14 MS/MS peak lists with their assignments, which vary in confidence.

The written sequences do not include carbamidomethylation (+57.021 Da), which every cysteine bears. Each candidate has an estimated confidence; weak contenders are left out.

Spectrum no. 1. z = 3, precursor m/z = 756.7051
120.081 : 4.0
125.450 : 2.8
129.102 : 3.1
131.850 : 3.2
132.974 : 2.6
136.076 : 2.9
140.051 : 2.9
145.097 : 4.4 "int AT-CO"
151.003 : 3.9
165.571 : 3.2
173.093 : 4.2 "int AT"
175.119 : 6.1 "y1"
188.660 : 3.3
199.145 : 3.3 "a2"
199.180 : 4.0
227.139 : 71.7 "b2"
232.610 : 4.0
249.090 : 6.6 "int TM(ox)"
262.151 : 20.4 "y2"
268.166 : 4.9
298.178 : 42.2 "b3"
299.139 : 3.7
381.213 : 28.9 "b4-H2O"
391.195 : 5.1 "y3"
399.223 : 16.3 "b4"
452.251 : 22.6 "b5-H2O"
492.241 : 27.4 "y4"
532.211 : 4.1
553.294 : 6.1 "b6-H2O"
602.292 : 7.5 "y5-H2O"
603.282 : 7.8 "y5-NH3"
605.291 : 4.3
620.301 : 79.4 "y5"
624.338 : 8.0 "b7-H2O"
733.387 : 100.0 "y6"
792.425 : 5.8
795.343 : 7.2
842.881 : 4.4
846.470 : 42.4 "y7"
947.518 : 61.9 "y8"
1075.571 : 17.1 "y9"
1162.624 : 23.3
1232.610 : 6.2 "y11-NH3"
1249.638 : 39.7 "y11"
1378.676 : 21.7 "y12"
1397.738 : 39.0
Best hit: (ac)-ALATATATM(ox)ESSQTLIQTESR
How sure: 99%
PTMs: acetylation on the N-terminus and oxidation on M9
Backbone bonds with an ion: 14 of 20
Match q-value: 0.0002
Measured neutral mass: 2267.093 Da

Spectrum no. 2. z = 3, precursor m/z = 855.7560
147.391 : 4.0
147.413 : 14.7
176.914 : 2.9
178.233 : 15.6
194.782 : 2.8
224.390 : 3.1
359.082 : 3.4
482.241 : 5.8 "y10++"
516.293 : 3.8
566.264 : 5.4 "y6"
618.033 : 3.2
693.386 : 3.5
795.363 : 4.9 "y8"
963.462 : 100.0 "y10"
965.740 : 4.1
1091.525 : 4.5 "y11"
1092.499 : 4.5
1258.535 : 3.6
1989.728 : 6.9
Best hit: MLDFNNINGLQLTQPATQGGYGGR
How sure: 60%
Measured neutral mass: 2564.246 Da

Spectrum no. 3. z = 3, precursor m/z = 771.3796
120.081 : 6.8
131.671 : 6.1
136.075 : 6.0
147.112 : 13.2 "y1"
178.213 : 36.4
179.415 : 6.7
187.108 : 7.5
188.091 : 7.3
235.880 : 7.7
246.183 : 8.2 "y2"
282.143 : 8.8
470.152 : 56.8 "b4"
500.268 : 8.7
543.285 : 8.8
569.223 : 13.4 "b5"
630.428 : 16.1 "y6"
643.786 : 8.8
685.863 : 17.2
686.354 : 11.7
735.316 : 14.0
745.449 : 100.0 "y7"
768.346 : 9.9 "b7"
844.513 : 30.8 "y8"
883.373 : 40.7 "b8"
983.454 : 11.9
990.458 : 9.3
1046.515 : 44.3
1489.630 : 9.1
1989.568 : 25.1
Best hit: (pyro)-QENDVKADVEDGNAVDTGILVK
How sure: 90%
PTMs: cyclisation to pyroglutamate on the N-terminus
Backbone bonds with an ion: 9 of 21
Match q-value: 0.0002
Measured neutral mass: 2311.117 Da

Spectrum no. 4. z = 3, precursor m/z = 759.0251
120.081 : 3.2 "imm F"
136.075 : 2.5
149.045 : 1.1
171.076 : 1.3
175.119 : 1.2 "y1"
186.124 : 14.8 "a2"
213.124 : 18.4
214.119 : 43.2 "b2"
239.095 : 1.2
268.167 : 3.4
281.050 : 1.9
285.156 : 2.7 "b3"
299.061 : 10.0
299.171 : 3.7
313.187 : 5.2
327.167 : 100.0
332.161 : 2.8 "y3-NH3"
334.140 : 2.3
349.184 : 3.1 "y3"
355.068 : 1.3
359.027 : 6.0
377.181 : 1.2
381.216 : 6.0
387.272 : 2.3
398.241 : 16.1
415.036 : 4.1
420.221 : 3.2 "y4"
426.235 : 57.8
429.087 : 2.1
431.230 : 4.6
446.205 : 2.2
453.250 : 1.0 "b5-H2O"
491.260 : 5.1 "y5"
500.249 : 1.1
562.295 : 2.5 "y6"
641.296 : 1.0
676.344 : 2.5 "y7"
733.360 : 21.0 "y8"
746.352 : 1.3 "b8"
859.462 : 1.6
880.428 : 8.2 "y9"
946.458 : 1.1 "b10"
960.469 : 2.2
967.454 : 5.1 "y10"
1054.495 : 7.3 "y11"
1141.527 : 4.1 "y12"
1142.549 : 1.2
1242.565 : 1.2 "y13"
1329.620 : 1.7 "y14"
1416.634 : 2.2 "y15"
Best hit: NVASVM(ox)GALSSTSSSFGNAAASSR
How sure: 99%
PTMs: oxidation on M6
Backbone bonds with an ion: 17 of 23
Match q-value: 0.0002
Measured neutral mass: 2274.053 Da

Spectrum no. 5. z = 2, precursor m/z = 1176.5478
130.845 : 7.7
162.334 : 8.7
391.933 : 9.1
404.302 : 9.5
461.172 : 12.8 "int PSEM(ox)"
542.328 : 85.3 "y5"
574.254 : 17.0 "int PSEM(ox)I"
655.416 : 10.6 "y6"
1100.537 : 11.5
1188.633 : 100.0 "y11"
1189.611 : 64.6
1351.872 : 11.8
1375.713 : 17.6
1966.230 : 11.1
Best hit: DMGTPSEM(ox)IWPGYSELPAVQK
How sure: 35%
Runners-up: DM(ox)GTPSEMIWPGYSELPAVQK (confidence 25%)
Measured neutral mass: 2351.081 Da

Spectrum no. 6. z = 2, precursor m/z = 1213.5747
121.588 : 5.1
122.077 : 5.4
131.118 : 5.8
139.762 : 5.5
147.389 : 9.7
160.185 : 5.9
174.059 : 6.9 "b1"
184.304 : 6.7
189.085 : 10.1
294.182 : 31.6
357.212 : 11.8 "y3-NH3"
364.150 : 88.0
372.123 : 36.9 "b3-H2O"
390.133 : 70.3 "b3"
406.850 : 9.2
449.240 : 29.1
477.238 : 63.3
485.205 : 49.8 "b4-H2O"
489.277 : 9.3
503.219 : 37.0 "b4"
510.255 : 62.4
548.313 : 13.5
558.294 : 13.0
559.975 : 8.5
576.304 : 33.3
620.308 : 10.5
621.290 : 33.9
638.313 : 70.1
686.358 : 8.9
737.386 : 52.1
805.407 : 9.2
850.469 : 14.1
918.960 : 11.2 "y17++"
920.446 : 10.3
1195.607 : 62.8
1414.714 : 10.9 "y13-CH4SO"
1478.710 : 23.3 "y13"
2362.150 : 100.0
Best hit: (ac)-MDTLSTGSLSGAQKEELM(ox)DQVK
How sure: 60%
Measured neutral mass: 2425.135 Da

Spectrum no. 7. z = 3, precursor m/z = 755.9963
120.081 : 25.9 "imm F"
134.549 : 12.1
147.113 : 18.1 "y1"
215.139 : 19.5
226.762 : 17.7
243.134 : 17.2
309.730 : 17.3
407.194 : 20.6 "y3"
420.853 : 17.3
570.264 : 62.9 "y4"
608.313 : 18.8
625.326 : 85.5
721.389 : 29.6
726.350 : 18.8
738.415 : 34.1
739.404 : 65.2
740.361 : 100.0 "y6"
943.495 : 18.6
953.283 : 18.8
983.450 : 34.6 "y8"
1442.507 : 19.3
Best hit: EYLEFLDDEEDQGIYMEK
How sure: 90%
PTMs: none
Backbone bonds with an ion: 5 of 17
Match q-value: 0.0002
Measured neutral mass: 2264.967 Da

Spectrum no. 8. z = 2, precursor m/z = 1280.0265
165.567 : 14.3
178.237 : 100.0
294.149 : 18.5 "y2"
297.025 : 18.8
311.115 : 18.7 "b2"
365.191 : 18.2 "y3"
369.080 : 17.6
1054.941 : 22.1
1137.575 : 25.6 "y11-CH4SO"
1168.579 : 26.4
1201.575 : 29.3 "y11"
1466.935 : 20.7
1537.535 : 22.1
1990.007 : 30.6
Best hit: (ac)-MHNQDDEEESTPGPVDNAWAM(ox)K
How sure: 60%
Measured neutral mass: 2558.038 Da

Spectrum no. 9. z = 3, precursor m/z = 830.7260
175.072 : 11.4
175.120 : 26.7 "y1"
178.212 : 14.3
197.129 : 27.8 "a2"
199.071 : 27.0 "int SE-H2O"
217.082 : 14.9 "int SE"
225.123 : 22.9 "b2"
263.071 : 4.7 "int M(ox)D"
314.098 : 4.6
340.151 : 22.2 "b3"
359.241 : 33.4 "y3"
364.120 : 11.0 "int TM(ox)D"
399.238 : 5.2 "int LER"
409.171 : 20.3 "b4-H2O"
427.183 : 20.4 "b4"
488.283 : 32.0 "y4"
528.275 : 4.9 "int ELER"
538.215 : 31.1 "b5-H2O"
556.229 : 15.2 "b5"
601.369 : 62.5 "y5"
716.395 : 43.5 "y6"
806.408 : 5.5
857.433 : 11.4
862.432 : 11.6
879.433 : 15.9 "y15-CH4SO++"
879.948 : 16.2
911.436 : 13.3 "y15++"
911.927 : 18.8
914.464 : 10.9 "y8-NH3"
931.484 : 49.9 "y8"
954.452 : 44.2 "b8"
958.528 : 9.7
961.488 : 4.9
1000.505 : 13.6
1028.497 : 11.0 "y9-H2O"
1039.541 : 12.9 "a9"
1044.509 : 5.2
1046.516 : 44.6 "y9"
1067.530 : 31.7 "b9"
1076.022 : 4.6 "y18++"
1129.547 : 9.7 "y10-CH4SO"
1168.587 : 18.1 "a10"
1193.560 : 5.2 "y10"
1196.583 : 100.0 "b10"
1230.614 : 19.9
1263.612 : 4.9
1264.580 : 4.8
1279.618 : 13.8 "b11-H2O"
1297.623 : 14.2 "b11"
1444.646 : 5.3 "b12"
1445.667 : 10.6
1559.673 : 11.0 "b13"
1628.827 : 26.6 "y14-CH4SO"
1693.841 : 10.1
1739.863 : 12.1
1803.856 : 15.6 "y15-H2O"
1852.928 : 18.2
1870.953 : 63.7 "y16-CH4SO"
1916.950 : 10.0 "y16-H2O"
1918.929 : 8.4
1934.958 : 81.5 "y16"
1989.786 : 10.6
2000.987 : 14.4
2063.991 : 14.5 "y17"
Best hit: (pyro)-QLDSELERLETM(ox)DTNDLEAIR
How sure: 99%
PTMs: cyclisation to pyroglutamate on the N-terminus and oxidation on M12
Backbone bonds with an ion: 16 of 20
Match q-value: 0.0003
Measured neutral mass: 2489.156 Da

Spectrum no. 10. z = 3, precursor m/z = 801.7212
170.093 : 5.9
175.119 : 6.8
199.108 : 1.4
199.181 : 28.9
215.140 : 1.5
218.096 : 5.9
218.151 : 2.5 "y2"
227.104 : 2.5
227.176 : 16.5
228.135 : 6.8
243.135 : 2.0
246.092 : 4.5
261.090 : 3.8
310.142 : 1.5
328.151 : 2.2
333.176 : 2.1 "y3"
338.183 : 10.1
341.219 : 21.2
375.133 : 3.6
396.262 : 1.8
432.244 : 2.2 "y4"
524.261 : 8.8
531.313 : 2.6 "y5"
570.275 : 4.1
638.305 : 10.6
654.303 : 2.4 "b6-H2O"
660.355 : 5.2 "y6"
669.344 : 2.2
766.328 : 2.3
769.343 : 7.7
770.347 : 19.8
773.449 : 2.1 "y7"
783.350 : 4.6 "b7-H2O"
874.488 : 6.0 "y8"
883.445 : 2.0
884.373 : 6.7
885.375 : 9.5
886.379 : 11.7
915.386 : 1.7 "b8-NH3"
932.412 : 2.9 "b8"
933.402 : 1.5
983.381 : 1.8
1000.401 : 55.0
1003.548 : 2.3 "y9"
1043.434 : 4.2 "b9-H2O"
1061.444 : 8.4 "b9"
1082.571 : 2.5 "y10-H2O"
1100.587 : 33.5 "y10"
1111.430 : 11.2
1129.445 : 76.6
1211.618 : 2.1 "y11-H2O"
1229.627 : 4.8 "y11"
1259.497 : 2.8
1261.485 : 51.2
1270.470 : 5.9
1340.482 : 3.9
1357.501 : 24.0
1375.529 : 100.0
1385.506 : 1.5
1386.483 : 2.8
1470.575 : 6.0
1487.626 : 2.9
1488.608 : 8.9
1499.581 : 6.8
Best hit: QLAEETEMEIEPETIEVVDAK
How sure: 90%
PTMs: none
Backbone bonds with an ion: 12 of 20
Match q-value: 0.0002
Measured neutral mass: 2402.142 Da

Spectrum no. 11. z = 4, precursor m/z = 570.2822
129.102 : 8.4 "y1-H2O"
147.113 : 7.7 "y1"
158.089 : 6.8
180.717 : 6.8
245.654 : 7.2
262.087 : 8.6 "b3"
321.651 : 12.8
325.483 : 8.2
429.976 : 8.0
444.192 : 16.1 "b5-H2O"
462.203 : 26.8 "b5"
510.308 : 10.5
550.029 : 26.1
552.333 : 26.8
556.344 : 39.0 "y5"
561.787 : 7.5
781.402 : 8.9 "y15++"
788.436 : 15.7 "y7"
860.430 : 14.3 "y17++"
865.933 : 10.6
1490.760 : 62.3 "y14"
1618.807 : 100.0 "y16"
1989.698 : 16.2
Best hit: M(ox)GGLSPTGAGASHHNVMTPQLAK
How sure: 90%
PTMs: oxidation on M1
Backbone bonds with an ion: 9 of 22
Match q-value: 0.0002
Measured neutral mass: 2277.100 Da

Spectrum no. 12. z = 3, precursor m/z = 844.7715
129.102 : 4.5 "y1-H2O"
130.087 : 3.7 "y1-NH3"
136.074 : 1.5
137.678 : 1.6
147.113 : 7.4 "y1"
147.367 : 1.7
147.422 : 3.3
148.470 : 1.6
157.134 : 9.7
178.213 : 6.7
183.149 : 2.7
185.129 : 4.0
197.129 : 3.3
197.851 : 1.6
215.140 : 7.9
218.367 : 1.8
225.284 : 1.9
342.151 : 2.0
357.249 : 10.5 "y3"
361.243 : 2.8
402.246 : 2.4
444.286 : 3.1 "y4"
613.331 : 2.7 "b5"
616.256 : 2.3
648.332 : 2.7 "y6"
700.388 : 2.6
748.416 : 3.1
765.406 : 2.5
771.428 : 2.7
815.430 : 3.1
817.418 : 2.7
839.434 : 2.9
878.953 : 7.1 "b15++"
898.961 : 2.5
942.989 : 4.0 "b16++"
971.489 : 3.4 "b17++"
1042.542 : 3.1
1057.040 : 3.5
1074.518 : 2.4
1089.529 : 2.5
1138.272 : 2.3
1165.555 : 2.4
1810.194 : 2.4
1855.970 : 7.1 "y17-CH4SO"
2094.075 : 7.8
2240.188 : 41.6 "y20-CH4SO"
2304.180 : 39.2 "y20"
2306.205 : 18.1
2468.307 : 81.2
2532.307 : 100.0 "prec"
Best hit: IDLRDDRETLSLLSEQGM(ox)SPLK
How sure: 90%
PTMs: oxidation on M18
Backbone bonds with an ion: 8 of 21
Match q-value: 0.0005
Measured neutral mass: 2531.293 Da

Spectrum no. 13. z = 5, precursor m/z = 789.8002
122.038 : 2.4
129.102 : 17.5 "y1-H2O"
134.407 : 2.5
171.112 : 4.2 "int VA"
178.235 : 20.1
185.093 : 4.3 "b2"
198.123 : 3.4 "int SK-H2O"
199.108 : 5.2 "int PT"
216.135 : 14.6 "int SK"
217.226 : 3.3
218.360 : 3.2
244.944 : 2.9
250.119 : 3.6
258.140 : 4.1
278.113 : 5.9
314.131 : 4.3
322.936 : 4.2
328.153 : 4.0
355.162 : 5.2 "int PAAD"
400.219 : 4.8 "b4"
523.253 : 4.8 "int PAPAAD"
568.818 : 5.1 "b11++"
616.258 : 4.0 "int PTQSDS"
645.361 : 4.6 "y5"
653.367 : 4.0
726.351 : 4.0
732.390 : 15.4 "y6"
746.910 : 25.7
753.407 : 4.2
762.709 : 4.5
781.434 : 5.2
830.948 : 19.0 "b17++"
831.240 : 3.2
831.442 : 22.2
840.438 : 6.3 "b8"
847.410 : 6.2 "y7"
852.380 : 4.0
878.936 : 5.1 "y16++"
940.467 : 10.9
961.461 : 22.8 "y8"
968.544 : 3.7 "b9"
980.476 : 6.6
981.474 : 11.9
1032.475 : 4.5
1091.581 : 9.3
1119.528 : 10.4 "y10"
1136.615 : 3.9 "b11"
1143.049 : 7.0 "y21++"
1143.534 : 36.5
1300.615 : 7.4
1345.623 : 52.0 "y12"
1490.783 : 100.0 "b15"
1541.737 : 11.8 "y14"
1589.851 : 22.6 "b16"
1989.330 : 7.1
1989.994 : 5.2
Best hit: SPSKPTELKPAPAADVAPTQSDSKPVPESANDSQLQEK
How sure: 90%
PTMs: none
Backbone bonds with an ion: 16 of 37
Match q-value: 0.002
Measured neutral mass: 3943.965 Da

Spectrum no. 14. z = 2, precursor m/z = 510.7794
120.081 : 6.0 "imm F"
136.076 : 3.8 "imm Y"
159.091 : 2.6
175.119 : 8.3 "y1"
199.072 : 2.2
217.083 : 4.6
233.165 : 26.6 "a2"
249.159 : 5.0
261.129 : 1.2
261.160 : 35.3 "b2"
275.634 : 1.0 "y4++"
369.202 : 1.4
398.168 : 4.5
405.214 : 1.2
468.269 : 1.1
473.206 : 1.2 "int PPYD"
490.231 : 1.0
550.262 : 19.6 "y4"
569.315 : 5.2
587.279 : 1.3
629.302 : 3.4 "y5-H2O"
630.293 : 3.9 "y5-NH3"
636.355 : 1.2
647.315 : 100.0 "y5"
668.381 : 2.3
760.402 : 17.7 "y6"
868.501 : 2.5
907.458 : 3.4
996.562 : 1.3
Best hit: LFIPPYDR
How sure: 85%
Runners-up: IFLPDYPR (confidence 5%)
PTMs: none
Backbone bonds with an ion: 4 of 7
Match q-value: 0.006
Measured neutral mass: 1019.544 Da

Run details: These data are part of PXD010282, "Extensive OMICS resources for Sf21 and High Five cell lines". The study covers Spodoptera frugiperda and Trichoplusia ni. Cleavage enzyme: trypsin. Multiply charged fragments may be listed at their singly charged m/z, since the data were charge-deconvoluted.